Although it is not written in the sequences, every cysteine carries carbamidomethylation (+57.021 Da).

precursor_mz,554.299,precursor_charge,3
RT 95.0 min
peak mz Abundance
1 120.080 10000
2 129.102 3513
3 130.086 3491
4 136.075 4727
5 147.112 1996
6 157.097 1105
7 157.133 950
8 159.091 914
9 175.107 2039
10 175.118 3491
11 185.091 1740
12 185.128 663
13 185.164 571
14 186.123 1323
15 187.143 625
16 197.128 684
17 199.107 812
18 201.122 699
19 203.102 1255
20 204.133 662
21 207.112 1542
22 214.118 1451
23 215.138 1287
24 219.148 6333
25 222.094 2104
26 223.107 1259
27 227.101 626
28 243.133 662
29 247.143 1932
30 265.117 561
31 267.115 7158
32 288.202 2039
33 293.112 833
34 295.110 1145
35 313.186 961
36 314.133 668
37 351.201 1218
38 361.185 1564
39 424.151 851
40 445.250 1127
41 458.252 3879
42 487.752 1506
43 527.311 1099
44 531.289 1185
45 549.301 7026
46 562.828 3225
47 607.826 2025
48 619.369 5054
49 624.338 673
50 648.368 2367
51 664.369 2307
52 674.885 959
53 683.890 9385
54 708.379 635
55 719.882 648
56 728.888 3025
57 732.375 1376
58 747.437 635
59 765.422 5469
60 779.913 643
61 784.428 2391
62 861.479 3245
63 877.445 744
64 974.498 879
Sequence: MYELALRPIEGNVR [99%]
Molecular formula: C73H121N21O21S | Calculated mass: 1659.8767 Da | Explained intensity: 34% | Backbone bonds with an ion: 8 of 13 | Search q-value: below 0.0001 | Source protein: Rho GTPase-activating protein 35 (ARHGAP35, A0A671W3B9) | Protein positions: 632-645 | Protein's organism: Sparus aurata | Precursor neutral mass: 1659.875 Da
Ion assignments: {"Y immonium": 136.075, "y1": 175.118, "a2": 267.115, "b2": 295.110, "b3": 424.151, "y4": 445.250, "y9++": 527.311, "y10++": 562.828, "y11++": 619.369, "y12-H2O++": 674.885, "y12++": 683.890, "y13++": 765.422, "y7": 784.428}

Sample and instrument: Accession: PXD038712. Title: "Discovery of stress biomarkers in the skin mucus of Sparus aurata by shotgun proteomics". Sampled organism(s): Sparus aurata. Sample conditions: material: skin mucus; treatment: hypoxia. Proteolytic enzyme: trypsin. Spectrometer: Q Exactive.